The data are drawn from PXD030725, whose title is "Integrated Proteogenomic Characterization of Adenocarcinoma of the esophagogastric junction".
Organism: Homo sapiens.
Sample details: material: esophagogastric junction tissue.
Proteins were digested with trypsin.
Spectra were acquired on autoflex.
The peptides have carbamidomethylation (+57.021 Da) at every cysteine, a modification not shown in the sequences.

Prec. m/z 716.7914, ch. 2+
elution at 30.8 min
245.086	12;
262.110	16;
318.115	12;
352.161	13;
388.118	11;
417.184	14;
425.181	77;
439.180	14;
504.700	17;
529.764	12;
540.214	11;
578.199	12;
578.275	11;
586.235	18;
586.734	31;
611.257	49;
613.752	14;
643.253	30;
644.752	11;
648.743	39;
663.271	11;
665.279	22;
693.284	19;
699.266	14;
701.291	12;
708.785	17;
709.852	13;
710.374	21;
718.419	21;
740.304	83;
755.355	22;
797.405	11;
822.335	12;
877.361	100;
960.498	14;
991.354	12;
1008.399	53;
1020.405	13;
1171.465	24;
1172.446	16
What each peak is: 611.26 y4+, 740.30 y5+ +E, 877.36 y6+ +H, 439.18 y6++, 1008.40 y7+ +M, 504.70 y7++, 1171.47 y8+ +Y, 586.24 y8++, 643.25 y9++ +N, 425.18 b3+ +FNY, 693.28 b5+ +MH, 822.34 b6+ +E
Peptide matches:
- FNYMHECFER: very high
Mods: only the fixed ones
Calculated mass: 1431.5700 Da
Bonds covered: 6 of 9
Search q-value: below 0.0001
From protein: Sorting nexin-27 (SNX27, Q96L92)
Location: 507-516
Species: Homo sapiens
Neutral mass: 1431.568 Da
Order not fixed by the main ion series: C7-R10